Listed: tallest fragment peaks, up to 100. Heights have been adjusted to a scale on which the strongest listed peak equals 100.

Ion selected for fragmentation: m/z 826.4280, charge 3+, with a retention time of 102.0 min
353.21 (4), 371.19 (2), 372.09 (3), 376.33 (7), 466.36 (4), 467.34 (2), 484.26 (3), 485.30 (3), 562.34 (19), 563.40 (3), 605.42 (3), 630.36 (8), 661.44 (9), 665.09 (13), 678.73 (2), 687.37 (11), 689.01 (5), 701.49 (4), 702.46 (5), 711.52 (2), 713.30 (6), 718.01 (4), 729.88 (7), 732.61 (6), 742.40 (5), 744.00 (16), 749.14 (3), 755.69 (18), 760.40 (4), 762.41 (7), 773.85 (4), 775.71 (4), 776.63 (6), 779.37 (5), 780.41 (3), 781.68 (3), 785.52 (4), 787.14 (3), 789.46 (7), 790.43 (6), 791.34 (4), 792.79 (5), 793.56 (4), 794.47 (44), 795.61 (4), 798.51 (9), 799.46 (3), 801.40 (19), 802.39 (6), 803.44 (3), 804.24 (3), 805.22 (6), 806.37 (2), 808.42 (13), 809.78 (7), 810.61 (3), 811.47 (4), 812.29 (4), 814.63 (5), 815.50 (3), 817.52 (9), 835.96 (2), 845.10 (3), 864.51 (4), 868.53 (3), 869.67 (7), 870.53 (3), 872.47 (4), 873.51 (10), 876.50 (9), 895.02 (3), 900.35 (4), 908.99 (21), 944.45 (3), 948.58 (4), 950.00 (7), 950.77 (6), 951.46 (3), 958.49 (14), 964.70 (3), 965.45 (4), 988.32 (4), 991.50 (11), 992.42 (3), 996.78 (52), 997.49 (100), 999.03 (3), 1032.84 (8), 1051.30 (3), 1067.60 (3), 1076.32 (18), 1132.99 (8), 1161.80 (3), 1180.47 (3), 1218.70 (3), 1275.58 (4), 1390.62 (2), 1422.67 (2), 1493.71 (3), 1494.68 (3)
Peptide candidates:
1. [+229.1629]-LVYHQGGC[+57.0215]DNIDSGAVWK[+229.1629]: 99%
Mods: a TMT 6/10/11-plex tag on the N-terminus, carbamidomethylation on C8 and a TMT 6/10/11-plex tag on K18 | Calculated mass: 2476.2575 Da | Precursor mass error: +1.9 ppm | Backbone bonds with an ion: 12 of 17 | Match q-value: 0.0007 | Source protein: AT-rich interactive domain-containing protein 4A (ARID4A, P29374) | Protein positions: 349-366 | Protein's organism: Homo sapiens | Neutral mass: 2476.262 Da
Peak identities:
376.33	y1
562.34	y2
661.44	y3
789.46	y5
876.50	y6
991.50	y7
1218.70	y9
1493.71	y11
868.53	y14²⁺
605.42	b3
742.40	b4
687.37	b10²⁺
744.00	b11²⁺
801.40	b12²⁺
873.51	b14²⁺
908.99	b15²⁺
958.49	b16²⁺
563.40	y2 M+1
992.42	y7 M+1
1494.68	y11 M+1

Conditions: Species of origin: Homo sapiens. Recorded for this sample: run type: fraction series; strain: Jurkat; material: cells; health: T-cell acute lymphoblastic leukemia cell line; time: 4 hours; tmt channels: vehicle (DMSO) x3, ALV1 1 µM, ALV2 1 µM; fraction: 5. The proteins had been digested by trypsin. For these measurements the instrument was Orbitrap Fusion Lumos and fragmentation was done by CID. Fragments were measured at unit resolution, so match them within 0.5 m/z.